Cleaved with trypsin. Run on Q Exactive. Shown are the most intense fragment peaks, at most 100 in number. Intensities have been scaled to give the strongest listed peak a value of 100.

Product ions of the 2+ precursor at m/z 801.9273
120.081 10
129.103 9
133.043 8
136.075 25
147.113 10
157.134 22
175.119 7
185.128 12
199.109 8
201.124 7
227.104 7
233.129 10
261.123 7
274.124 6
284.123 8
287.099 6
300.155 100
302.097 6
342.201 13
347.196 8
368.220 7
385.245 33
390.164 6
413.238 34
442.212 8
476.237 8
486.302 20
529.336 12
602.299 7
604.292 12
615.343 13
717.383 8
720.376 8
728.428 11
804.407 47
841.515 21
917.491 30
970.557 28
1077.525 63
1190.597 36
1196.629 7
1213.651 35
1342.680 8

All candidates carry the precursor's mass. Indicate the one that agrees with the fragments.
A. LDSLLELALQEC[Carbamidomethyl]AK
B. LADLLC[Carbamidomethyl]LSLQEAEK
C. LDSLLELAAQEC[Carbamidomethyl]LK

(B)
Counting the matched b and y ions gives 1 for A, 12 for B and 1 for C.

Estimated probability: 0.99
Peak annotations:
mz,ion
129.103,y1-18
133.043,immonium C(cam)
147.113,y1
157.134,a2
185.128,b2
201.124,internal-LS
274.124,internal-LC[Carbamidomethyl]
300.155,b3
342.201,internal-DLL
347.196,y3
385.245,a4
413.238,b4
476.237,y4
604.292,y5
717.383,y6
804.407,y7
917.491,y8
1077.525,y9
1190.597,y10